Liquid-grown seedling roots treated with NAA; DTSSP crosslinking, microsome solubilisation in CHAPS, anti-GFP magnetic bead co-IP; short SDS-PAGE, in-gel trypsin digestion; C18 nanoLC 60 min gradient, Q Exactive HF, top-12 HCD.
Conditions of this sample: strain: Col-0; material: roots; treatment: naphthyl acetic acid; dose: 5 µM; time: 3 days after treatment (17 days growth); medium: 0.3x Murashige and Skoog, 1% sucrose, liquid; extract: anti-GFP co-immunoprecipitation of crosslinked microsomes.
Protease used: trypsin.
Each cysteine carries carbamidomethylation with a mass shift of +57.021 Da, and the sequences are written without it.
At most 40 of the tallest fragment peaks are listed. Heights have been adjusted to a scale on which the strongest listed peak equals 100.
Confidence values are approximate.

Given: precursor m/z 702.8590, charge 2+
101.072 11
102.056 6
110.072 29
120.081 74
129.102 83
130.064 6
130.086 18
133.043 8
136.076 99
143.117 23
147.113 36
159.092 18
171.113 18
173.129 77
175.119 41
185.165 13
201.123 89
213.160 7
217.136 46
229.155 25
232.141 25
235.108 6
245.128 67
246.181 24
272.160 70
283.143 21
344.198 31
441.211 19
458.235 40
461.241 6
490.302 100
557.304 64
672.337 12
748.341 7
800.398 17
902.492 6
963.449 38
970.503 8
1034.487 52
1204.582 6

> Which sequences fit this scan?
SLAVAYQDVPEGR (0.99)

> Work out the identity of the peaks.
imm Q (101.072); imm E (102.056); imm Y (136.076); AV-CO internal (143.117); AV internal (171.113); a2 (173.129); y1 (175.119); b2 (201.123); y2 (232.141); AY internal (235.108); b3 (272.160); y4-NH3 (441.211); y4 (458.235); y5 (557.304); y6 (672.337); y7 (800.398); y8 (963.449); y9 (1034.487); y11 (1204.582)

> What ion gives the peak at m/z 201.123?
m/z 201.123 = b2; the first 2 residues (SL), charge 1+.